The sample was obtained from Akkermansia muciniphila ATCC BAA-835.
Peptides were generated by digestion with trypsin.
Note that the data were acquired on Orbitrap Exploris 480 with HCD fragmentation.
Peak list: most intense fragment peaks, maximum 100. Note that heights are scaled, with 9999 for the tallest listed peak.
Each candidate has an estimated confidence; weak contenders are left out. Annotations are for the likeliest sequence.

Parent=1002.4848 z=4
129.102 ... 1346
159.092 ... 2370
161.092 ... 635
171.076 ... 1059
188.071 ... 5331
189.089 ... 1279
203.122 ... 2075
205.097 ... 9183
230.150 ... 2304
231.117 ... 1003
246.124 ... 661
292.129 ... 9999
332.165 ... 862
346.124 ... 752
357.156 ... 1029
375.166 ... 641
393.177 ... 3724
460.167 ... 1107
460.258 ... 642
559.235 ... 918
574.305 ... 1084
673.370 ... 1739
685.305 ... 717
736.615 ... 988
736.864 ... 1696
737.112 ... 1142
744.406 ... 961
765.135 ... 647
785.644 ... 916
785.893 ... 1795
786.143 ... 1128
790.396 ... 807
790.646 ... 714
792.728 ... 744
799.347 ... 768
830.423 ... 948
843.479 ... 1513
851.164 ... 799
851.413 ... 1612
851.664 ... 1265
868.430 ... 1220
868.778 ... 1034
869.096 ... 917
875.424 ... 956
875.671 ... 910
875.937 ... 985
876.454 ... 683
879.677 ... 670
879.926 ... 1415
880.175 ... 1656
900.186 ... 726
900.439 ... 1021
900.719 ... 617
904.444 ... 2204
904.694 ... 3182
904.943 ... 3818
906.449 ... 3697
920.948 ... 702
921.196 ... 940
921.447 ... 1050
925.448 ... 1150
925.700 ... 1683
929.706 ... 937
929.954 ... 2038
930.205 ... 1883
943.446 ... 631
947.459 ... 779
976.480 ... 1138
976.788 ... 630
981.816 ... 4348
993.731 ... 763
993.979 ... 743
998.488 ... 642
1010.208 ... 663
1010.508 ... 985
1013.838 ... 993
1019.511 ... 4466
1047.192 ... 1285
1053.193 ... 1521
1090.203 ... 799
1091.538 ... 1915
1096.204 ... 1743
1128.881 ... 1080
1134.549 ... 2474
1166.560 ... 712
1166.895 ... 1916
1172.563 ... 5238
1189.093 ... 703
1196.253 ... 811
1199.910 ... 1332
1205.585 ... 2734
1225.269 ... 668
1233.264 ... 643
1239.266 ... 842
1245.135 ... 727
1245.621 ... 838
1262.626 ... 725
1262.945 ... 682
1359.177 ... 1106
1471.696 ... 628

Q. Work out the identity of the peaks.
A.
205.097 → y(1) +W
292.129 → y(2) +S
393.177 → y(3) +T
231.117 → b(2) +MV
332.165 → b(3) +T
460.258 → b(4) +K
574.305 → b(5) +N
673.370 → b(6) +V
744.406 → b(7) +A
843.479 → b(8) +V
1091.538 → b(21) 2+
792.728 → b(23) 3+ +GH
1245.135 → b(24) 2+ +I
830.423 → b(24) 3+
868.430 → b(25) 3+ +N
1359.177 → b(26) 2+ +N
906.449 → b(26) 3+
981.816 → b(28) 3+ +PE
1019.511 → b(29) 3+ +L
1053.193 → b(30) 3+ +T
1096.204 → b(31) 3+ +E
1134.549 → b(32) 3+ +D
1172.563 → b(33) 3+ +N
1205.585 → b(34) 3+ +V
1239.266 → b(35) 3+ +T
375.166 → y(3)-H2O
203.122 → a(2)
230.150 → TK internal
346.124 → TED internal
460.167 → TEDN internal
685.305 → PELTED internal
159.092 → immonium W

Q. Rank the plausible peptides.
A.
- MVTKNVAVYSTGKDKQGSTADGHINNPELTEDNVTSW (secure)

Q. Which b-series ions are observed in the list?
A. b2, b3, b4, b5, b6, b7, b8, b21, b23, b24, b25, b26, b28, b29, b30, b31, b32, b33, b34 and b35.

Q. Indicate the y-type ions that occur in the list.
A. y1, y2 and y3.